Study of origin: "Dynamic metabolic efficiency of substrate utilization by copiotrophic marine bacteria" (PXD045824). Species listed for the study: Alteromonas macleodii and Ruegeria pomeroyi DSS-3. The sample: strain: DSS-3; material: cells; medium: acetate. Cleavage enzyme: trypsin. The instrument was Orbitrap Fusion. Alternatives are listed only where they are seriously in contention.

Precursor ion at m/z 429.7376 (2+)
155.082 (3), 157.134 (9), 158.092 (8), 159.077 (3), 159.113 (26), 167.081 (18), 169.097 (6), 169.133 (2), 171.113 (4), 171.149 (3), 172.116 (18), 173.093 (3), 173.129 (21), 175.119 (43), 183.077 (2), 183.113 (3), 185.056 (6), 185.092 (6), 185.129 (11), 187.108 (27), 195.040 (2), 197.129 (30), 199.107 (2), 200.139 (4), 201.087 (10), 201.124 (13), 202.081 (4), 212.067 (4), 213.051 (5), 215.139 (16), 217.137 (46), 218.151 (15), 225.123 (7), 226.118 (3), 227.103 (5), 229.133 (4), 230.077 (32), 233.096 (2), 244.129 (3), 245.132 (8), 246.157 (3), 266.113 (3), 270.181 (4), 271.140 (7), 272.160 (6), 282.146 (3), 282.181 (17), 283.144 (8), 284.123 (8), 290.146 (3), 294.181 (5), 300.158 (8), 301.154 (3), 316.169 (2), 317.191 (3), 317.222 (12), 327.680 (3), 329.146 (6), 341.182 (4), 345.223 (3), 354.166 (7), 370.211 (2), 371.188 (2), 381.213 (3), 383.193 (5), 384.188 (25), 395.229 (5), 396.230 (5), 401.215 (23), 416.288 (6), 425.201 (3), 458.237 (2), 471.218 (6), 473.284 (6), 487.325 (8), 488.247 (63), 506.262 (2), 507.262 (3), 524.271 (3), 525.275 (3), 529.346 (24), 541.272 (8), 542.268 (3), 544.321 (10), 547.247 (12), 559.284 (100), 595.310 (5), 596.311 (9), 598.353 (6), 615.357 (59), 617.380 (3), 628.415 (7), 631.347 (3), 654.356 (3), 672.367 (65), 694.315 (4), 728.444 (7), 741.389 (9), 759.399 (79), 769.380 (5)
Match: VSLASPER
Posterior probability: 99%
PTMs: none; Formula: C36H63N11O13; Monoisotopic mass: 857.4607 Da; Precursor mass error: -0.0 ppm; Explained intensity: 54%; Bonds covered: 6 of 7; From protein: DNA-directed RNA polymerase subunit beta' (rpoC, Q5LMQ6); Residues: 24-31; Organism: Ruegeria pomeroyi
Ions assigned: y1 = 175.12, y3 = 401.22, y4 = 488.25, y5 = 559.28, y6 = 672.37, y7 = 759.40, b2 = 187.11, y1-NH3 = 158.09, y3-NH3 = 384.19, y4-NH3 = 471.22, y5-H2O = 541.27, y5-H2O 2+ = 271.14, y6-H2O = 654.36, y6-H2O 2+ = 327.68, y7-H2O = 741.39, b2-H2O = 169.10, b3-H2O = 282.18, a2 = 159.11, internal LA-CO = 157.13, internal AS = 159.08, internal SP-H2O = 167.08, internal SL-CO = 173.13, internal SL-H2O = 183.11, internal SP = 185.09, internal LA = 185.13, internal PE-CO = 199.11, internal SL = 201.12, internal PE = 227.10, internal SLA = 272.16
Probably co-isolated: DNVVIAAR, charge 2, m/z 429.25; its peaks: b2 = 230.08, y2 = 246.16, y3 = 317.19, b3 = 329.15, y5 = 529.35, y6 = 628.42